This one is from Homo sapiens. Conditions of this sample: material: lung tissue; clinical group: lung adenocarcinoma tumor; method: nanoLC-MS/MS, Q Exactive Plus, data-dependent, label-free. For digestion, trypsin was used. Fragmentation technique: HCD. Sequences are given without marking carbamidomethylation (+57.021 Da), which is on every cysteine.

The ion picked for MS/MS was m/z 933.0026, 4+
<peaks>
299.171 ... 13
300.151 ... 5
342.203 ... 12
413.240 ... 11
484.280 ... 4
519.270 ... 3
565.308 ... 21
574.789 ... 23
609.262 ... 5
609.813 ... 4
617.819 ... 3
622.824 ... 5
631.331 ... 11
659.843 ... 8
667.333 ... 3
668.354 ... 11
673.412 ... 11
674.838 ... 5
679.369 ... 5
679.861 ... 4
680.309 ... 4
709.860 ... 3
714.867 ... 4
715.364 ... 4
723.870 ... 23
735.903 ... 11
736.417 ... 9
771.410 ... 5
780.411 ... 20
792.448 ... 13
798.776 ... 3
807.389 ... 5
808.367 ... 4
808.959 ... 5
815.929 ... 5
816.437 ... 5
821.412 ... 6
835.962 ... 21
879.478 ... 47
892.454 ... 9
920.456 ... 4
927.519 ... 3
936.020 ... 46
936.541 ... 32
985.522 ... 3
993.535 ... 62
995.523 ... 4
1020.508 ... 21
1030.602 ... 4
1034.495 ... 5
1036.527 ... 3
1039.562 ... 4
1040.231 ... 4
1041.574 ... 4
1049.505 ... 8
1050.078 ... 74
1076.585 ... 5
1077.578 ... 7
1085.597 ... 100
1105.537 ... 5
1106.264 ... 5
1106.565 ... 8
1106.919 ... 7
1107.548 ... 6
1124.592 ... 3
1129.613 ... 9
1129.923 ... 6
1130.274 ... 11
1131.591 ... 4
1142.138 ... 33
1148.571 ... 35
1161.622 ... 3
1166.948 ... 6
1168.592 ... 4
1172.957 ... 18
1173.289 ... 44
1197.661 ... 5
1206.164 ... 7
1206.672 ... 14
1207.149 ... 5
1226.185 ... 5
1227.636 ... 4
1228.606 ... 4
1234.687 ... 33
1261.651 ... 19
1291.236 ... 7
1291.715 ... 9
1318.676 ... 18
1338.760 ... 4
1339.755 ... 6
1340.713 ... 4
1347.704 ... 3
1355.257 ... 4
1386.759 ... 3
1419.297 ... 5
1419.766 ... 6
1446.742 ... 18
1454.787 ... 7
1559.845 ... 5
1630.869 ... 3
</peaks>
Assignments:
- y5, 673.412
- y9, 1129.613
- y9^2, 565.308
- y10^2 +D, 622.824
- y11^2 +L, 679.369
- y12^2 +I, 735.903
- y13^2 +I, 792.448
- y14^2 +S, 835.962
- y15^2 +S, 879.478
- y16^2 +L, 936.020
- y17^2 +N[+0.9840], 993.535
- y18^2 +L, 1050.078
- y19^2 +A, 1085.597
- y20^2 +L, 1142.138
- y21^2 +Q, 1206.164
- y22^2 +G, 1234.687
- y23^2 +L, 1291.236
- y24^2 +Q, 1355.257
- y25^2 +Q, 1419.297
- y26^2 +A, 1454.787
- y28^3 +AH, 1039.562
- y30^3 +AE, 1106.264
- y31^3 +A, 1129.923
- y32^3 +E, 1172.957
- b3 +LVE, 342.203
- b4 +A, 413.240
- b5 +A, 484.280
- b8 +EAH, 821.412
- b9 +A, 892.454
- b10 +Q, 1020.508
- b11 +Q, 1148.571
- b11^2, 574.789
- b12 +L, 1261.651
- b12^2, 631.331
- b13 +G, 1318.676
- b13^2, 659.843
- b14 +Q, 1446.742
- b14^2, 723.870
- b15 +L, 1559.845
- b15^2, 780.411
- b16 +A, 1630.869
- b16^2, 815.929
- y6-NH3, 771.410
- y11-NH3, 1340.713
- y16-NH3^2, 927.519
- y18-NH3^2, 1041.574
- y19-H2O^2, 1076.585
- y21-NH3^2, 1197.661
- y22-NH3^2, 1226.185
- b14-H2O^2, 714.867
- b14-NH3^2, 715.364
- b25-H2O^2, 1291.715
- QLG internal, 299.171
- b16^2+i, 816.437
- y32^3+i, 1173.289
- y21^2+i, 1206.672
Candidate: LVEAAEAHAQQLGQLALN[+0.9840]LSSIILDVNQDRLTQR 99%
Modified residues: deamidation on N18
Elemental formula: C160H270N48O54
Calculated monoisotopic mass: 3727.9857 Da
Mass error: -1.2 ppm
Observed mass: 3727.981 Da
Order not fixed by the main ion series: L1-V2, A7-H8, V26-D29, R30-R34